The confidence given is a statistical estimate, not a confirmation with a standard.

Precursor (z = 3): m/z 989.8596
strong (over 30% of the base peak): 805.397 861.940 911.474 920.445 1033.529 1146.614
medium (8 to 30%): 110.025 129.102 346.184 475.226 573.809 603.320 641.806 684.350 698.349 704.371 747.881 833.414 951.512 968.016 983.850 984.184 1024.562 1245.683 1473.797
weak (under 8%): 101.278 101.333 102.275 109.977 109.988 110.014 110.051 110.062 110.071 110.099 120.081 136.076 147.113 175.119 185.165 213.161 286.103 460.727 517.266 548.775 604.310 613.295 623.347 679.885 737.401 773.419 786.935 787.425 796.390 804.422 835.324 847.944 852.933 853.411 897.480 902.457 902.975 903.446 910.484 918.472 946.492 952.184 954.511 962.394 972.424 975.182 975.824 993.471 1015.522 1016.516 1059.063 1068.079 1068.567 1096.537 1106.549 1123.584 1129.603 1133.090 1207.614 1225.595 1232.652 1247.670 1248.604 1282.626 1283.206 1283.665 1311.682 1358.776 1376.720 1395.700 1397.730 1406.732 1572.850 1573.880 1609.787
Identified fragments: imm. H at 110.071; y1 at 175.119; internal IV-CO at 185.165; internal IV at 213.161; b3-H2O at 286.103; y3 at 346.184; y8++ at 460.727; y4 at 475.226; y9++ at 517.266; b10++ at 548.775; y10++ at 573.809; y5 at 603.320; b11++ at 613.295; y11++ at 623.347; b12++ at 641.806; y12++ at 679.885; b13++ at 698.349; y6 at 704.371; y13++ at 737.401; b14++ at 747.881; b7 at 773.419; y14++ at 786.935; b15-H2O++ at 796.390; b15++ at 805.397; y7 at 833.414; b16-H2O++ at 852.933; b16++ at 861.940; b17-H2O++ at 902.457; b8 at 910.484; b17++ at 911.474; y8 at 920.445; y26+++ at 951.512; b18++ at 968.016; precursor-H2O+++ at 983.850; precursor-NH3+++ at 984.184; y9-H2O at 1015.522; y9-NH3 at 1016.516; b19++ at 1024.562; y9 at 1033.529; b20-H2O++ at 1059.063; b20++ at 1068.079; b10 at 1096.537; b21-H2O++ at 1123.584; y10-NH3 at 1129.603; y10 at 1146.614; b11 at 1225.595; y22++ at 1232.652; y11 at 1245.683; y23++ at 1283.206; b24++ at 1311.682; y12 at 1358.776; b13 at 1395.700; y13 at 1473.797; y14 at 1572.850; b15 at 1609.787
What it could be:
  DTSVTIRHGEEGIVDLVILSETKEGNR (confident, 99%)
Calculated monoisotopic mass: 2966.5309 Da
Error: +8.8 ppm
Explained intensity: 82%
Bond coverage: 21 of 26
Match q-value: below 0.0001
Protein match: DNA-directed RNA polymerase subunit beta (rpoB1, Q6LXI9)
Residues: 320-346
Protein's organism: Methanococcus maripaludis
Neutral mass: 2966.557 Da

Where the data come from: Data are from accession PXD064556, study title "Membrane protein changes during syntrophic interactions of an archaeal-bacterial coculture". Species in the dataset: Nitratidesulfovibrio vulgaris str. Hildenborough and Methanococcus maripaludis S2. Sample conditions: treatment: monoculture; material: whole cells; medium: CCMA medium, anaerobic, 37 °C; time: stationary phase. The protease here was trypsin. Spectra from Orbitrap Exploris 480, fragmentation method HCD.